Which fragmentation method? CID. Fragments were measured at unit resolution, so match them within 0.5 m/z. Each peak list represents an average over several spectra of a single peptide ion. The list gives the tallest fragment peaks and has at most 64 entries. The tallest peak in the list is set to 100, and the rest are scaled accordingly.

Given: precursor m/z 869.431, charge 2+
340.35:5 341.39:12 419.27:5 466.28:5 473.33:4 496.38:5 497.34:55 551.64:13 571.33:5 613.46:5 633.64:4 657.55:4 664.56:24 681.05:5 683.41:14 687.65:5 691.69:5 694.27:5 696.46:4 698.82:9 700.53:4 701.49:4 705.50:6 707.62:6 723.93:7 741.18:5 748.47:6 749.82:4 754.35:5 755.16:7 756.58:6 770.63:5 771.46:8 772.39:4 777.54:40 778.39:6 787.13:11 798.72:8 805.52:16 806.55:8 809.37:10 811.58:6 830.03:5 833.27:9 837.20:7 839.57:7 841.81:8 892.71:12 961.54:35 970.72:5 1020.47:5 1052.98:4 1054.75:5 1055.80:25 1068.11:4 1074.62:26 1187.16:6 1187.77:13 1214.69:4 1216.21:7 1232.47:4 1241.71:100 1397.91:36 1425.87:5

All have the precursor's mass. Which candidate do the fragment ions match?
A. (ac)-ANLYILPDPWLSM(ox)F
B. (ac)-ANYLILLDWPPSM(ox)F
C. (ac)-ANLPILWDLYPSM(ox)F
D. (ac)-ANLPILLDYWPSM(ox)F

(D)
b and y ions matched: 4 for A, 3 for B, 9 for C and 14 for D.

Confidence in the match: 99%
Ions assigned: 497.34 is y_4+; 683.41 is y_5+; 961.54 is y_7+; 1074.62 is y_8+; 1187.77 is y_9+; 1397.91 is y_11+; 341.39 is b_3+; 551.64 is b_5+; 664.56 is b_6+; 777.54 is b_7+; 892.71 is b_8+; 1055.80 is b_9+; 1241.71 is b_10+; 1425.87 is b_12+; 778.39 is b_7+ isotope